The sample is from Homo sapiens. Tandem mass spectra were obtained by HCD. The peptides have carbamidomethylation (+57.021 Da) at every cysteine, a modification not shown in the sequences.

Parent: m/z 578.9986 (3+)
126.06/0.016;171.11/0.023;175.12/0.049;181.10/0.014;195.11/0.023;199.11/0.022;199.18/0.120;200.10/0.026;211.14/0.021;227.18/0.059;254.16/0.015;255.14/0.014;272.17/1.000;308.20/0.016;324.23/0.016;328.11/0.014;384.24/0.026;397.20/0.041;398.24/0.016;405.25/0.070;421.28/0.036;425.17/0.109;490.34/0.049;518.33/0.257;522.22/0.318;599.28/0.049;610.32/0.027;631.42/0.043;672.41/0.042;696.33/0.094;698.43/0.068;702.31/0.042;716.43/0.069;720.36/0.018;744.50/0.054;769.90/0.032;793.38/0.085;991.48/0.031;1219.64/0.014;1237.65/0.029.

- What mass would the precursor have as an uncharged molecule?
  1733.974 Da, the result of (m/z minus 1.00728) times 3.

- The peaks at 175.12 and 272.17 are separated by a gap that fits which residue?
  Measured gap 97.05 versus residue mass 97.05: a match to proline (P).

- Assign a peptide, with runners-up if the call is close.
  ILPPPLIPTPPPDDPR (99%)

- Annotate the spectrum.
  171.11 (internal-PT-CO), 175.12 (y1), 181.10 (internal-PT-H2O), 195.11 (internal-PP), 199.11 (internal-PT), 199.18 (a2), 211.14 (internal-LP), 227.18 (b2), 254.16 (y2-H2O), 255.14 (y2-NH3), 272.17 (y2), 308.20 (internal-LPP), 324.23 (b3), 328.11 (internal-PDD), 397.20 (y7++), 405.25 (internal-LPPP), 421.28 (b4), 425.17 (internal-PPDD), 490.34 (a5), 518.33 (b5), 522.22 (internal-PPPDD), 599.28 (y5), 631.42 (b6), 696.33 (y6), 744.50 (b7), 793.38 (y7), 991.48 (y9)

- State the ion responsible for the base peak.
  The ion y2 gives the peak at m/z 272.17; it corresponds to the last 2 residues (PR), charge 1+.

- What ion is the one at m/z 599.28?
  Ion y5 is the peak at m/z 599.28: the last 5 residues (PDDPR), charge 1+.

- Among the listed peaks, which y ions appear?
  y1, y2, y5, y6, y7 and y9.

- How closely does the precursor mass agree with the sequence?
  Computed m/z 578.9978, giving +1.4 ppm error.